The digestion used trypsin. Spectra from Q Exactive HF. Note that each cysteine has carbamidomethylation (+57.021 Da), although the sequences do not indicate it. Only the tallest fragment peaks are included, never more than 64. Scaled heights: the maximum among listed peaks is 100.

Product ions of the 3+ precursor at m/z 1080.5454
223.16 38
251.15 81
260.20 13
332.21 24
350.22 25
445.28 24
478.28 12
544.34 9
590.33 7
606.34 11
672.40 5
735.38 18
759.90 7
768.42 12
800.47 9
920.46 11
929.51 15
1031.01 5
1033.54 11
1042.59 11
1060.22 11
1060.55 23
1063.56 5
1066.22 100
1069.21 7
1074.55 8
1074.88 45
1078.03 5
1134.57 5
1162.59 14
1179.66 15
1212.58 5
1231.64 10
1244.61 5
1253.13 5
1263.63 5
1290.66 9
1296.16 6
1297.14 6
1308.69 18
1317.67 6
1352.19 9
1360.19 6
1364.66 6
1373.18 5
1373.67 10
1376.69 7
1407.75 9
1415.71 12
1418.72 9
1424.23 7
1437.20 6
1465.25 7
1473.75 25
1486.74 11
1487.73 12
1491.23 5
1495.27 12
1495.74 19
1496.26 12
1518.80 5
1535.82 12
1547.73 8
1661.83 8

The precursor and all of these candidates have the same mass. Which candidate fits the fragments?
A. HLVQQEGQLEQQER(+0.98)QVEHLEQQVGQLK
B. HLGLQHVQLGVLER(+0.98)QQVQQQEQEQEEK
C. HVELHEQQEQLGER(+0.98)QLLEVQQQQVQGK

A = HLVQQEGQLEQQER(+0.98)QVEHLEQQVGQLK.

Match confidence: 90%
Ion assignments:
mz,ion
260.20,y2
445.28,y4
544.34,y5
672.40,y6
800.47,y7
929.51,y8
1042.59,y9
1179.66,y10
590.33,y10^2
1308.69,y11
1407.75,y12
1535.82,y13
768.42,y13^2
1253.13,y21^2
1317.67,y22^2
1495.27,y25^2
251.15,b2
350.22,b3
478.28,b4
606.34,b5
735.38,b6
920.46,b8
1033.54,b9
1162.59,b10
1290.66,b11
1418.72,b12
1547.73,b13
1031.01,b17^2
1518.80,y13-17
759.90,y13-17^2
1244.61,y21-17^2
1373.18,y23-17^2
1437.20,y24-17^2
1486.74,y25-17^2
332.21,b3-18
223.16,a2
1074.55,parent-18^3
1074.88,parent-17^3
1373.67,y23-17^2 iso1